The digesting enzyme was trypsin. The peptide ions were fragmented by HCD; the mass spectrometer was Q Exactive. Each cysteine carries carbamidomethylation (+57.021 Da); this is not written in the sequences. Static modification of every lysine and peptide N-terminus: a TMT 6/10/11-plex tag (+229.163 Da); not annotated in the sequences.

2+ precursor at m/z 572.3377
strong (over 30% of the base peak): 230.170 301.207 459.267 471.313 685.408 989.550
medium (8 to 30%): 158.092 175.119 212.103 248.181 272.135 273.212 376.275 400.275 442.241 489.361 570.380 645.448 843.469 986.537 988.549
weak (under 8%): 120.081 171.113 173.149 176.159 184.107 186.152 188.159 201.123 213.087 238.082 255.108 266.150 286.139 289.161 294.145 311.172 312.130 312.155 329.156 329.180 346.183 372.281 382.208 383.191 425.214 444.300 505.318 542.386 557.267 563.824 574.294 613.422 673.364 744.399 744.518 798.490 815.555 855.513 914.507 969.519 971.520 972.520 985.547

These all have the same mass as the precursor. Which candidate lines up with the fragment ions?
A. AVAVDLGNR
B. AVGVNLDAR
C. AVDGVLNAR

A, namely AVAVDLGNR. The b and y ions that match come to 15 for A, 5 for B and 5 for C.

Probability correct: 99%
Fragment ions: 158.092 is y1-NH3+, 171.113 is int. VA, 175.119 is y1+, 230.170 is whole tag, 272.135 is y2-NH3+, 273.212 is a1+, 286.139 is int. AVD, 289.161 is y2+, 301.207 is b1+, 329.156 is y3-NH3+, 346.183 is y3+, 372.281 is a2+, 400.275 is b2+, 442.241 is y4-NH3+, 459.267 is y4+, 471.313 is b3+, 542.386 is a4+, 557.267 is y5-NH3+, 563.824 is precursor-NH3++, 570.380 is b4+, 574.294 is y5+, 673.364 is y6+, 685.408 is b5+, 744.399 is y7+, 798.490 is b6+, 843.469 is y8+, 855.513 is b7+